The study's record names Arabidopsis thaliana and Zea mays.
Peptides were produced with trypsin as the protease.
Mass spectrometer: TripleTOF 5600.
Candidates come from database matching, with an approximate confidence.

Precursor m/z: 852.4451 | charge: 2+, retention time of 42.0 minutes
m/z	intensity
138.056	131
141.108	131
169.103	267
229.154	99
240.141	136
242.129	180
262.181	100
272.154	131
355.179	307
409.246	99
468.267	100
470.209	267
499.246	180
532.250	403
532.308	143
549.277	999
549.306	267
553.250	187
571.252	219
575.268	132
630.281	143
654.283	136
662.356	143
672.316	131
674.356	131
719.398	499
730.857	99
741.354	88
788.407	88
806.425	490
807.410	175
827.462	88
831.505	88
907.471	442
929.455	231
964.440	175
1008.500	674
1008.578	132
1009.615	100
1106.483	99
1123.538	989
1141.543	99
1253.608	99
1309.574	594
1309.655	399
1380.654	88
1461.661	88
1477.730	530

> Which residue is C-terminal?
R, that is, arginine.

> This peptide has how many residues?
Number of residues: 15.

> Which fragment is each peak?
549.28: y4
662.36: y5 +I
719.40: y6 +G
806.43: y7 +S
907.47: y8 +T
1008.50: y9 +T
1123.54: y10 +D
1309.66: y11 +W
1380.65: y12 +A
1477.73: y13 +P
532.25: y4-NH3
788.41: y7-H2O
1106.48: y10-NH3
553.25: y10-H2O++
730.86: y13-NH3++
355.18: int(PAW)
468.27: int(LPAW)
470.21: int(PAWD)
571.25: int(PAWDT)

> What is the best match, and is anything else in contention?
LLPAWDTTSGIPYNR (firm)

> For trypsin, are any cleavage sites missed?
Missed cleavages: none.

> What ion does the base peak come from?
The peak at m/z 549.277 comes from y4, that is, the last 4 residues (PYNR), charge 1+.

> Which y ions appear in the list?
y4, y5, y6, y7, y8, y9, y10, y11, y12 and y13.

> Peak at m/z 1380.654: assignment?
What appears at m/z 1380.654 is y12, namely the last 12 residues (AWDTTSGIPYNR), charge 1+.